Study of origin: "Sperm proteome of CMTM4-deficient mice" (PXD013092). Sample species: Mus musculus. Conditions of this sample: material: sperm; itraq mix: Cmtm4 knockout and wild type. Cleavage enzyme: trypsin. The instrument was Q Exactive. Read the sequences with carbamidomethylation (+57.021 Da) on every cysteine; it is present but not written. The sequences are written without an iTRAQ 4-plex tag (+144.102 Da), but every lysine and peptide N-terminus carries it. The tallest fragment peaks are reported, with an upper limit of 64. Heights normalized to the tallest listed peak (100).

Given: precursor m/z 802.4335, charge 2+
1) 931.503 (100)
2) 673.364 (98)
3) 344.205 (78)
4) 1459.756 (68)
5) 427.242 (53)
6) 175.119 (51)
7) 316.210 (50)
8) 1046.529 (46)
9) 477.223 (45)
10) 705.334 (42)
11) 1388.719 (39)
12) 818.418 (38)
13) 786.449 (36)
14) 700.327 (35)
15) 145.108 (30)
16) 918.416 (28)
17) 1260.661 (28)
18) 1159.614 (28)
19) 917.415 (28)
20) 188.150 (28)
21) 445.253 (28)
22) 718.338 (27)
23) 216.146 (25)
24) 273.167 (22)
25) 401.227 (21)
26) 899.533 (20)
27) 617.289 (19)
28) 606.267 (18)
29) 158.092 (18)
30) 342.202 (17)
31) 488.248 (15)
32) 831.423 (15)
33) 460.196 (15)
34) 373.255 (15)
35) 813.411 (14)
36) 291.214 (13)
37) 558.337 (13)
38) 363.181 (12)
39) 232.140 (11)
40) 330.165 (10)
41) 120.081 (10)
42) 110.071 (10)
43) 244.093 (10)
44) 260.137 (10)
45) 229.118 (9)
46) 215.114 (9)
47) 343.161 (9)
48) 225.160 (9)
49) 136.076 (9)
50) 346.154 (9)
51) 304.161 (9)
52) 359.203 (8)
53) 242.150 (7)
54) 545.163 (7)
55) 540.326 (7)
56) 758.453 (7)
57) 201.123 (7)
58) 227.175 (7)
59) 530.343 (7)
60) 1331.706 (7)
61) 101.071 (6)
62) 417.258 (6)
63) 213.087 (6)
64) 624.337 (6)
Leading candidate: AGATLDILVENMGR
Est. probability: 0.99
Modifications: only the fixed ones
Calculated monoisotopic mass: 1602.8521 Da
Error: +0.2 ppm
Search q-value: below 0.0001
Measured neutral mass: 1602.852 Da
Labelled peaks: 931.503: y8; 673.364: b6; 344.205: b3; 427.242: b4-H2O; 175.119: y1; 316.210: a3; 1046.529: y9; 477.223: y4; 705.334: y6; 1388.719: y13; 818.418: y7; 786.449: b7; 145.108: intact tag; 1260.661: y11; 1159.614: y10; 188.150: a1; 445.253: b4; 216.146: b1; 273.167: b2; 899.533: b8; 606.267: y5; 158.092: y1-NH3; 342.202: int. LDI; 460.196: y4-NH3; 558.337: b5; 363.181: y3; 232.140: y2; 330.165: int. TLD; 244.093: int. EN; 229.118: int. LD; 215.114: y2-NH3; 343.161: int. VEN; 346.154: y3-NH3; 540.326: b5-H2O; 758.453: a7; 201.123: int. LD-CO; 227.175: int. IL; 530.343: a5; 1331.706: y12; 417.258: a4